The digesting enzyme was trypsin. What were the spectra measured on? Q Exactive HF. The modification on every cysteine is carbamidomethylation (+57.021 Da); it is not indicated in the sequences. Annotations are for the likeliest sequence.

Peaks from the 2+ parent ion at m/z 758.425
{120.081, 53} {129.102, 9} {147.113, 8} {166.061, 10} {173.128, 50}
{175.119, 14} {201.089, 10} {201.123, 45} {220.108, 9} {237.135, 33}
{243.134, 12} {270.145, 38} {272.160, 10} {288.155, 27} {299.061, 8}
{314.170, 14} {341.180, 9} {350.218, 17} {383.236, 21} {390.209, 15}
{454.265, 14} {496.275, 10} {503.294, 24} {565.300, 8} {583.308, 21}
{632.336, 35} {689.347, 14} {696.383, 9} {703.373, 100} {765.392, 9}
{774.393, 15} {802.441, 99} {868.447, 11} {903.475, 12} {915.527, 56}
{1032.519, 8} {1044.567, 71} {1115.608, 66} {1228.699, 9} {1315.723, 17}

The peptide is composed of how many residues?
Length: 14 residues.

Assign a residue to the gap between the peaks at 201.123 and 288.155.
The spacing comes out at 87.032. That corresponds to serine (S), residue mass 87.032.

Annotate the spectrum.
173.128 is a2; 175.119 is y1; 201.089 is internal AE; 201.123 is b2; 243.134 is internal EL; 270.145 is b3-H2O; 272.160 is internal SLA; 288.155 is b3; 314.170 is internal LAE; 390.209 is y3; 454.265 is b5-H2O; 503.294 is y4; 583.308 is b6-H2O; 632.336 is y5; 703.373 is y6; 802.441 is y7; 915.527 is y8; 1044.567 is y9; 1115.608 is y10; 1228.699 is y11; 1315.723 is y12

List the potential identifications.
SLSLAELVAELNTR (99%)

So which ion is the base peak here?
The ion at m/z 703.373 is y6, corresponding to the last 6 residues (AELNTR), charge 1+.